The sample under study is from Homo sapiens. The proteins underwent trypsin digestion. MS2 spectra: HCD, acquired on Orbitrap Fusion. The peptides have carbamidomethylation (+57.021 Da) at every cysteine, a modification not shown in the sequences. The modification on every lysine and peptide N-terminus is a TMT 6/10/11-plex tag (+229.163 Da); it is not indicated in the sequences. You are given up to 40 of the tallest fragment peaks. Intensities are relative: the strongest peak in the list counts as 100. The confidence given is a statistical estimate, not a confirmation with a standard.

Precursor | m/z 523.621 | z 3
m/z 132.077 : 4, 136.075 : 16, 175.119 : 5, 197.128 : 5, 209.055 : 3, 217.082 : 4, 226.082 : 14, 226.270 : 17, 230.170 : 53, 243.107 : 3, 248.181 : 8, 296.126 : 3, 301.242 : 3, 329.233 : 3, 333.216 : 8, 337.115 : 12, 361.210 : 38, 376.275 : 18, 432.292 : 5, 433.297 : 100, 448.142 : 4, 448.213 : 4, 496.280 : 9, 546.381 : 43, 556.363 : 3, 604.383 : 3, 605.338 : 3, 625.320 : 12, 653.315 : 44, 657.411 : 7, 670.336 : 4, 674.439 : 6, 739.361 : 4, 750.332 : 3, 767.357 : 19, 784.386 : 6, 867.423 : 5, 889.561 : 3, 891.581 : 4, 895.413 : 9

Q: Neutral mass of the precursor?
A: 1567.841 Da, calculated as (m/z − 1.00728) × 3.

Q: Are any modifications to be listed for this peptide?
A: No, nothing to report.

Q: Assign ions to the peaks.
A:
433.297: y2
230.170: tag ion
653.315: b3
546.381: y3
361.210: b1
767.357: b4
376.275: y1
136.075: Imm-Y
625.320: a3
496.280: a2
895.413: b5
333.216: a1
657.411: y4-NH3
674.439: y4
867.423: a5
739.361: a4
243.107: internal NQ
750.332: b4-NH3

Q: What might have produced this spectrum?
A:
  MYENQQLGK 0.99

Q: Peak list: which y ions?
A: y1, y2, y3 and y4.

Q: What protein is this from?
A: Unconventional myosin-IXb (MYO9B, Q13459), residues 202 to 210.